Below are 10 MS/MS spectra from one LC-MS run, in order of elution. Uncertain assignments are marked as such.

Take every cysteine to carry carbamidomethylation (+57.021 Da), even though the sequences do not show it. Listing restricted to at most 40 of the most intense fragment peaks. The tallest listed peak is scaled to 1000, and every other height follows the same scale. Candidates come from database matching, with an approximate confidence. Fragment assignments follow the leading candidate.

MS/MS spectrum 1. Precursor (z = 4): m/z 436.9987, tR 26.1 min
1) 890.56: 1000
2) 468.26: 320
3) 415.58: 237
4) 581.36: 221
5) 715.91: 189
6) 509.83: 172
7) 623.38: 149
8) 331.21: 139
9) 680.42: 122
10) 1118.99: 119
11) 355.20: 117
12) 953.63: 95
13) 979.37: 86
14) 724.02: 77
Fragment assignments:
331.21: y3
468.26: y4
581.36: y5
680.42: y6
890.56: y8
509.83: y9++
715.91: y13++
Peptide: LSNGEPEKPLVIHVGR, 90%
Mods: none | Calculated monoisotopic mass: 1743.9632 Da | Explained intensity: 71% | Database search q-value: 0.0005 | Measured neutral mass: 1743.966 Da

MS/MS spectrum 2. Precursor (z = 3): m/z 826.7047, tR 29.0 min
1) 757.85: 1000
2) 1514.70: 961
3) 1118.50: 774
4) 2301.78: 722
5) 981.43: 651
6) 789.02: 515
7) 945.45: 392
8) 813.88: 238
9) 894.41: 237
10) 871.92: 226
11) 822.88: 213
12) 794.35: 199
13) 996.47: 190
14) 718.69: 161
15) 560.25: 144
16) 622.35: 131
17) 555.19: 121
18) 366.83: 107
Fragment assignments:
894.41: y8
981.43: y9
1118.50: y10
1514.70: y14
757.85: y14++
871.92: y16++
945.45: y17++
813.88: y15-NH3++
Peptide: NPM[Oxidation]ETFVEPEAVHSSVDESTEK, 90%
Mods: oxidation on M3 | Calculated monoisotopic mass: 2477.0904 Da | Explained intensity: 64% | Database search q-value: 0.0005 | Measured neutral mass: 2477.092 Da

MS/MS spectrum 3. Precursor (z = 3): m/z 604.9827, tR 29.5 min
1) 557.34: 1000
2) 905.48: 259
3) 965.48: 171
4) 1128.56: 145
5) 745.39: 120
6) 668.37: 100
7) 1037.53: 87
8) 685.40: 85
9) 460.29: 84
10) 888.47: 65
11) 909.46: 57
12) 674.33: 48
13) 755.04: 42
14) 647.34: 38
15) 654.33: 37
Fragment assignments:
460.29: y4
557.34: y5
685.40: y6
905.48: y8
745.39: b7
965.48: b9
1128.56: b10
668.37: y6-NH3
888.47: y8-NH3
Peptide: VKAGEM[Oxidation]LYGYQPLATR, 90%
Mods: oxidation on M6 | Calculated monoisotopic mass: 1811.9240 Da | Explained intensity: 87% | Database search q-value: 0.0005 | Measured neutral mass: 1811.926 Da

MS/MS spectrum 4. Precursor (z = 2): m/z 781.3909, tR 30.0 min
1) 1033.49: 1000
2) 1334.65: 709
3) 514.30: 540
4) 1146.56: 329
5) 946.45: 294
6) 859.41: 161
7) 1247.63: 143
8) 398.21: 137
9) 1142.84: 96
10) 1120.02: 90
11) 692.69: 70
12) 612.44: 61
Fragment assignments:
514.30: y4
946.45: y8
1033.49: y9
1146.56: y10
1334.65: y12
398.21: b4-H2O
Peptide: NLSTISSTEDPELR, 99%
Mods: none | Calculated monoisotopic mass: 1560.7631 Da | Explained intensity: 83% | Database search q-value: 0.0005 | Measured neutral mass: 1560.767 Da

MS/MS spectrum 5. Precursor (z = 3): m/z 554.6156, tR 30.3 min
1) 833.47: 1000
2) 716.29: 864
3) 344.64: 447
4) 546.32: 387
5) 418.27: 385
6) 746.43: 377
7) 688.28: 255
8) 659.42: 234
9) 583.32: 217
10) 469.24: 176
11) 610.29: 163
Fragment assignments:
418.27: y4
546.32: y5
659.42: y6
746.43: y7
833.47: y8
716.29: b5
688.28: a5
Peptide: YHHDYLSSLQASIK, 90%
Mods: none | Calculated monoisotopic mass: 1660.8209 Da | Explained intensity: 78% | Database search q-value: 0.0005 | Measured neutral mass: 1660.825 Da

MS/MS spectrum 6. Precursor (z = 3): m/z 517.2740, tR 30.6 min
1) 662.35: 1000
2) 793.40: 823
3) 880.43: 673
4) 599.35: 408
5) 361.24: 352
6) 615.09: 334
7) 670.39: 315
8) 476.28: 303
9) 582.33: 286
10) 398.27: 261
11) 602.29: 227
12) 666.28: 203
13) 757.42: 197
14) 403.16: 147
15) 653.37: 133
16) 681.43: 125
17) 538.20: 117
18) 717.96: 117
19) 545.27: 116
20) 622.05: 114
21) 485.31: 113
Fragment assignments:
662.35: y5
793.40: y6
880.43: y7
485.31: b5
599.35: b6
670.39: b7
757.42: b8
582.33: b6-NH3
653.37: b7-NH3
Peptide: KAVVSNASMWDTLK, 90%
Mods: none | Calculated monoisotopic mass: 1548.7970 Da | Explained intensity: 62% | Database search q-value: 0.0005 | Measured neutral mass: 1548.800 Da

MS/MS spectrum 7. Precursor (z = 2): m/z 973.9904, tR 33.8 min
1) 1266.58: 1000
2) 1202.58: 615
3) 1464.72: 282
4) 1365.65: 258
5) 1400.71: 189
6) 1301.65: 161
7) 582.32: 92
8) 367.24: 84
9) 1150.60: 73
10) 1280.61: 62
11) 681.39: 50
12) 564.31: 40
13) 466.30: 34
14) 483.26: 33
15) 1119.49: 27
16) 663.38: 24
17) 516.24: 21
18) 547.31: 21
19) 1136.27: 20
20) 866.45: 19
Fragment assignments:
1266.58: y11
1365.65: y12
1464.72: y13
866.45: y16++
483.26: b6
582.32: b7
681.39: b8
516.24: y4-CH4SO
1202.58: y11-CH4SO
1301.65: y12-CH4SO
1400.71: y13-CH4SO
564.31: b7-H2O
663.38: b8-H2O
367.24: int PGIV
466.30: int PGIVV
Peptide: AGSPGIVVPQAGFVSM[Oxidation]EER, 60%; something else, 40%
Measured neutral mass: 1945.966 Da

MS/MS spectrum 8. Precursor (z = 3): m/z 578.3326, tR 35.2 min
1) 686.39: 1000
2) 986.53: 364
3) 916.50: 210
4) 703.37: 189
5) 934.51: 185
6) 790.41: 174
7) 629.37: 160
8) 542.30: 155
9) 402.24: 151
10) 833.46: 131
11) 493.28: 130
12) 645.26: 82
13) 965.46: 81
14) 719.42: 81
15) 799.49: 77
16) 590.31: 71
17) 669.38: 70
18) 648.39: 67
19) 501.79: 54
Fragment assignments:
402.24: y3
629.37: y5
686.39: y6
799.49: y7
648.39: b6
719.42: b7
833.46: b8
934.51: b9
669.38: y6-NH3
916.50: b9-H2O
Peptide: IVNAHLANTIGNLLNR, 90%
Mods: none | Calculated monoisotopic mass: 1731.9744 Da | Explained intensity: 62% | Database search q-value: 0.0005 | Measured neutral mass: 1731.976 Da

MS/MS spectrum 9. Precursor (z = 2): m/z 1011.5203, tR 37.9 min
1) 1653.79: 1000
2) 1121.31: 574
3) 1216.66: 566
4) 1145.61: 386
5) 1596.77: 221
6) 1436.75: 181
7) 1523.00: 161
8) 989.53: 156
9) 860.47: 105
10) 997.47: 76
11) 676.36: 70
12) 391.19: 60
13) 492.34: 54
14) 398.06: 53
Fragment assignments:
391.19: y3
676.36: y6
860.47: y8
989.53: y9
1145.61: y11
1216.66: y12
1436.75: y14
1596.77: y15
1653.79: y16
Peptide: VAVVGCGYAGVELAATISER, 90%
Mods: only the fixed ones | Calculated monoisotopic mass: 2021.0252 Da | Explained intensity: 75% | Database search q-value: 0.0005 | Measured neutral mass: 2021.026 Da

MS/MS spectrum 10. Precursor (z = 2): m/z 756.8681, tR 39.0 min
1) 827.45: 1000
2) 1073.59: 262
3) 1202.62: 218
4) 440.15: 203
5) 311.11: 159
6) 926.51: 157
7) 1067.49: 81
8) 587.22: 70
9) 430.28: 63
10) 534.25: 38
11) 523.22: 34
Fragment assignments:
430.28: y4
827.45: y7
926.51: y8
1073.59: y9
1202.62: y10
311.11: b2
440.15: b3
587.22: b4
523.22: b4-CH4SO
Peptide: M[Oxidation]YEFVPWNGVVR, 90%
Mods: oxidation on M1 | Calculated monoisotopic mass: 1511.7231 Da | Explained intensity: 95% | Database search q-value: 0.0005 | Measured neutral mass: 1511.722 Da

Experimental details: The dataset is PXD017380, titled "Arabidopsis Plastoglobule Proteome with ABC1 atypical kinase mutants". The sample was obtained from Arabidopsis thaliana. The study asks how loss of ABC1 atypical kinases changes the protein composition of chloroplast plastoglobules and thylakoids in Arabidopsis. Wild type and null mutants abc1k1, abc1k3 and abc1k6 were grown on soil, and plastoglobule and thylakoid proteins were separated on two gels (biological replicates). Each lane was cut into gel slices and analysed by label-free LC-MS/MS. Conditions of this sample: strain: Col-0; time: 2.5 weeks growth; medium: soil, 16 hour photoperiod. The proteins had been digested by trypsin. Run on Q Exactive.